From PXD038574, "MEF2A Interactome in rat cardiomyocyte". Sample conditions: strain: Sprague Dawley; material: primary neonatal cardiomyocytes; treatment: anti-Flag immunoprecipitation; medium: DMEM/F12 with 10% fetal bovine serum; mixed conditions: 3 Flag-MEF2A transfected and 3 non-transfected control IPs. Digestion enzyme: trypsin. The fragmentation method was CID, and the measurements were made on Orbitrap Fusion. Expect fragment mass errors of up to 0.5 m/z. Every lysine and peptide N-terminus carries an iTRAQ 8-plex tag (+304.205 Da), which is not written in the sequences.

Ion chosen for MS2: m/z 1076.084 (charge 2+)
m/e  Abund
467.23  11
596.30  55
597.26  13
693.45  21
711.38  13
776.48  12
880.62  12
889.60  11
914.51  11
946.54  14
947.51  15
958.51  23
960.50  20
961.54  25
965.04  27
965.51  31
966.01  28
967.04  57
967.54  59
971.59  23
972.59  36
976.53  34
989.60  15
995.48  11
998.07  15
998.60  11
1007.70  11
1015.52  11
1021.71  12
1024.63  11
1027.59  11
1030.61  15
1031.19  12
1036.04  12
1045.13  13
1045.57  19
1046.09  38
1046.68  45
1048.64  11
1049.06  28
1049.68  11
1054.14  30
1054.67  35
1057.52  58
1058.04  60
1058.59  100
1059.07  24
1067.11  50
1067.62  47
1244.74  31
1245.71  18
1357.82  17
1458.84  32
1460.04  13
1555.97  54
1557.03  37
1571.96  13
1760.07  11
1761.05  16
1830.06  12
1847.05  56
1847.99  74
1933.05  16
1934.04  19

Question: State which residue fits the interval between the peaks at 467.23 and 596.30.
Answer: Difference 129.07, in line with glutamate (E) (residue mass 129.04).

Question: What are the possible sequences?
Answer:
- SSTLTLTKDEYER (confidence 0.99)

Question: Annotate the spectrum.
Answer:
467.23	y(3)
596.30	y(4)
597.26	y(4) M+1
693.45	b(4)
711.38	y(5)
776.48	b(5)-H2O
880.62	y(12) 2+
889.60	b(6)-H2O
1067.11	prec-H2O 2+
1244.74	y(7)
1245.71	y(7) M+1
1357.82	y(8)
1458.84	y(9)
1460.04	y(9) M+1
1555.97	b(9)
1557.03	b(9) M+1
1571.96	y(10)
1760.07	y(12)
1830.06	b(11)-H2O
1847.99	b(11)

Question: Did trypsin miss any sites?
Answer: Missed cleavages: 1; C-terminal to K8.

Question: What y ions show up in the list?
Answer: y3, y4, y5, y7, y8, y9, y10 and y12.